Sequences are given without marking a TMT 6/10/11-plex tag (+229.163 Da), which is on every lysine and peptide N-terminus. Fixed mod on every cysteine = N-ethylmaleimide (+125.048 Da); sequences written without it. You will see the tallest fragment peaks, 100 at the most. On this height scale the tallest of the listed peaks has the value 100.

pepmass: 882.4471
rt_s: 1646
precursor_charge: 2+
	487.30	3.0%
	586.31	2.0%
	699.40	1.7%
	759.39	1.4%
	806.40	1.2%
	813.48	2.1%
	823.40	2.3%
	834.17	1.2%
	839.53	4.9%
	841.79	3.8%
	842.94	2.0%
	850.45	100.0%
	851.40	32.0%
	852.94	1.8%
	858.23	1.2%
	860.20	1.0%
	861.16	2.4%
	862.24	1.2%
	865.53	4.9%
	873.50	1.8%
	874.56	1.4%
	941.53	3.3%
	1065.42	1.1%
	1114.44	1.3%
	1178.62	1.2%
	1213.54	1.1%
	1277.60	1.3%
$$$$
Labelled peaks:
941.53	b7
487.30	b3
823.40	y7
813.48	b6
586.31	b4
699.40	b5
Match: AGEVINQPMM(+15.99)MAAR
Certainty: very weak, 30%
Lower-ranked matches: AGEVINQPMMM(+15.99)AAR (very weak, 30%); AGEVINQPM(+15.99)MMAAR (very weak, 25%)
Localization is not certain.
Protein: Vinculin (Vcl, Q64727)
Protein positions: 890-903
Observed mass: 1762.880 Da

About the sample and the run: Sample source (organism): Mus musculus. The digest was prepared with trypsin. The instrument was LTQ Orbitrap Velos, and the fragmentation method was CID. MS2 resolution: low (0.5 m/z tolerance).